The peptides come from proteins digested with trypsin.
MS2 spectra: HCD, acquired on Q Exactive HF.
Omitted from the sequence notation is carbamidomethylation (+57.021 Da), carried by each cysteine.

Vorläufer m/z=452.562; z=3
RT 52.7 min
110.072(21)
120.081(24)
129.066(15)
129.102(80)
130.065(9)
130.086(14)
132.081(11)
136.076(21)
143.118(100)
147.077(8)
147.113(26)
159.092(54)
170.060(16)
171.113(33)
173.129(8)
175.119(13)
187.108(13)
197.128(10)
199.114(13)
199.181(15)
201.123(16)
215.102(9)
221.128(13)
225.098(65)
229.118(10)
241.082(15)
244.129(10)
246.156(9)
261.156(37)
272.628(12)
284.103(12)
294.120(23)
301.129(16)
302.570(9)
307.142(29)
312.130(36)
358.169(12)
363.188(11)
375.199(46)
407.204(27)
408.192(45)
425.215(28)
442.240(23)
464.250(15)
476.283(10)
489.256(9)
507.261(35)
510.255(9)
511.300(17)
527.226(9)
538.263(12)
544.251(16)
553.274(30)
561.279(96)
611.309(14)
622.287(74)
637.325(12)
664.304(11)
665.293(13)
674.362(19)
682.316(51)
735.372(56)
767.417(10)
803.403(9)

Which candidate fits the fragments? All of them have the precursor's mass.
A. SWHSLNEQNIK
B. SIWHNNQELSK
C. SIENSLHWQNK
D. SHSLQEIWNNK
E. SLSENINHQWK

SHSLQEIWNNK, listed as D.

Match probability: 0.99
Matched peaks:
147.11	y1 +K
261.16	y2 +N
375.20	y3 +N
561.28	y4 +W
674.36	y5 +I
803.40	y6 +E
225.10	b2 +SH
312.13	b3 +S
425.22	b4 +L
553.27	b5 +Q
682.32	b6 +E
129.10	y1-H2O
130.09	y1-NH3
244.13	y2-NH3
358.17	y3-NH3
544.25	y4-NH3
272.63	y4-NH3++
294.12	b3-H2O
407.20	b4-H2O
664.30	b6-H2O
665.29	b6-NH3
173.13	internal-SL-CO
201.12	internal-SL
301.13	internal-WN
110.07	imm. H
159.09	imm. W